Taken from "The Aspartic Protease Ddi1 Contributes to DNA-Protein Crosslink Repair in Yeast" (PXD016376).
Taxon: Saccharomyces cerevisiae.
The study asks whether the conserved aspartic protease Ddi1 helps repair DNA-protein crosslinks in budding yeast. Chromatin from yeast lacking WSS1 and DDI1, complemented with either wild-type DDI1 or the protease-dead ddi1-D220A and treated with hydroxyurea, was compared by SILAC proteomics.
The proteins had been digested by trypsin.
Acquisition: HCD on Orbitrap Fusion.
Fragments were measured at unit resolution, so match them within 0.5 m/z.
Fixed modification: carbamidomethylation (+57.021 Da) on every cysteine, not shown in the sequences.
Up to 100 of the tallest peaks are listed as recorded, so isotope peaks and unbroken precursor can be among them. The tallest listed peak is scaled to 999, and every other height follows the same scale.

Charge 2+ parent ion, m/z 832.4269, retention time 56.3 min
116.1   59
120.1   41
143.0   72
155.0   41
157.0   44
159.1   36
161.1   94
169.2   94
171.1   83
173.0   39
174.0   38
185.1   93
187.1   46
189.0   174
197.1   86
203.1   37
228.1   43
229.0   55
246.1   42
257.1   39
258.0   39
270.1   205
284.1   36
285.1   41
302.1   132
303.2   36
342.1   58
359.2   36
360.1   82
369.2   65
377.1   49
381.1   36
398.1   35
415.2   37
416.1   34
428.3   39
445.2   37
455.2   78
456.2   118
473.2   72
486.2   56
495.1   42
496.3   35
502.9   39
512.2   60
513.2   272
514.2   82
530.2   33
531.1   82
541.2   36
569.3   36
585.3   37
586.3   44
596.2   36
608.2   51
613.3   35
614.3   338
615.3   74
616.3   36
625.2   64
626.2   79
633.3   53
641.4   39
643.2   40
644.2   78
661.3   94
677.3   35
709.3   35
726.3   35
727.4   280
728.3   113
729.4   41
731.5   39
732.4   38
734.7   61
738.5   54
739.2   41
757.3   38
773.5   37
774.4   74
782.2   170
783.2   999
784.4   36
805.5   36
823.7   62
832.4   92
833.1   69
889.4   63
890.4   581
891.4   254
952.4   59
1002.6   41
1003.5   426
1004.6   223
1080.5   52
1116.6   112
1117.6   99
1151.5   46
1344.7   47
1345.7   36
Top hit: STMGGNLLYLTGSVDK[+8.0142]
Certainty: confident
PTMs: a heavy SILAC label on K16
Chemical formula: C65[13C]6H118N16[15N]2O25S
Explained intensity: 52%
Cleavages seen: 13 of 15
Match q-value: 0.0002
Species: Saccharomyces cerevisiae
Precursor neutral mass: 1662.839 Da
Fragment ions:
155.0: y1
270.1: y2
369.2: y3
456.2: y4
513.2: y5
614.3: y6
727.4: y7
890.4: y8
1003.5: y9
1116.6: y10
1344.7: y13
189.0: b2
377.1: b4
661.3: b7
774.4: b8
1151.5: b11
596.2: y6-H2O
171.1: b2-H2O
302.1: b3-H2O
359.2: b4-H2O
360.1: b4-NH3
530.2: b6-H2O
531.1: b6-NH3
643.2: b7-H2O
644.2: b7-NH3
757.3: b8-NH3
161.1: a2
633.3: a7
514.2: y5 13C
615.3: y6 13C
728.3: y7 13C
891.4: y8 13C
1004.6: y9 13C
1117.6: y10 13C
1345.7: y13 13C